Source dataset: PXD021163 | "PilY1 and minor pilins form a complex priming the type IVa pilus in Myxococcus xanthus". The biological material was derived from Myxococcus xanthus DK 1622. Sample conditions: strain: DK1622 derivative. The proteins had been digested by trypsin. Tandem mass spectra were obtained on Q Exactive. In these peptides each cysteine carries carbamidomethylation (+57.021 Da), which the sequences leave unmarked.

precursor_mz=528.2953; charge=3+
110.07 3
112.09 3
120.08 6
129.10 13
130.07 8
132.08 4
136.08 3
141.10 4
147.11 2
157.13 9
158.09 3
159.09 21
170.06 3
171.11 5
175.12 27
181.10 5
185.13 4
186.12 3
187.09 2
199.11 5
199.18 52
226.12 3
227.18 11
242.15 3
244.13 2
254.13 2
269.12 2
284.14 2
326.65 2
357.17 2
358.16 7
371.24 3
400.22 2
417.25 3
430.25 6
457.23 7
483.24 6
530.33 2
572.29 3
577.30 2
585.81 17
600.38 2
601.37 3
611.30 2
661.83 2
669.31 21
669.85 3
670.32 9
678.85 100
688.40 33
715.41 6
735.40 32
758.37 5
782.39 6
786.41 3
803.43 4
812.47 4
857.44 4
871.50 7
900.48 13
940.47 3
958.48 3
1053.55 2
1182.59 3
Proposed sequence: ILWNRPN[+0.9840]SALLER
Est. probability: 0.99
Modified residues: deamidation on N7
Formula: C71H115N21O20
Precursor mass error: +0.8 ppm
Explained intensity: 65%
Bonds covered: 10 of 12
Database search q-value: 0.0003
Fragment matches:
175.12	y1+
417.25	y3+
530.33	y4+
601.37	y5+
688.40	y6+
803.43	y7+
900.48	y8+
585.81	y10++
678.85	y11++
735.40	y12++
227.18	b2+
1053.55	b9+
158.09	y1-NH3+
400.22	y3-NH3+
577.30	y10-NH3++
669.85	y11-H2O++
199.18	a2+
157.13	AL-CO internal
185.13	AL internal
457.23	WNR internal
112.09	Imm-R-NH3
159.09	Imm-W